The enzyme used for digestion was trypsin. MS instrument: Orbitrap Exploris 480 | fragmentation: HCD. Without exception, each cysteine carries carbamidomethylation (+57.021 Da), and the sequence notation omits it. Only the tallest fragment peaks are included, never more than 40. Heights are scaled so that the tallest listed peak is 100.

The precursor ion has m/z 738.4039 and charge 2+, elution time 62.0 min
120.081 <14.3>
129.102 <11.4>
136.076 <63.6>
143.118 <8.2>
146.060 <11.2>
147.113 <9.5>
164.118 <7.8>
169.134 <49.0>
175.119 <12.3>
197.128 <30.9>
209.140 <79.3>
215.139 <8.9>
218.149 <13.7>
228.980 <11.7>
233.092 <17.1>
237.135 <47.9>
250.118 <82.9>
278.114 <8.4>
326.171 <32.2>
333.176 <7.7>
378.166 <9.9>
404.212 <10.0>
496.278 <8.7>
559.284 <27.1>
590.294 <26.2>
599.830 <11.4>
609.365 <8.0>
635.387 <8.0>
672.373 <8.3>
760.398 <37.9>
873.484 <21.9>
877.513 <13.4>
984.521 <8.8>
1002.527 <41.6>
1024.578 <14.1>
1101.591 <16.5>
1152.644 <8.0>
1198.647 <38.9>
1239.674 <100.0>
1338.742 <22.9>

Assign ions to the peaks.
175.119	y1 +R
635.387	y5
877.513	y7 +IE
1024.578	y8 +F
1152.644	y9 +Q
1239.674	y10 +S
1338.742	y11 +V
237.135	b2 +HV
209.140	a2
120.081	F immonium

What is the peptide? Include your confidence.
- HVSQFIEFLSIR, near certain, 99%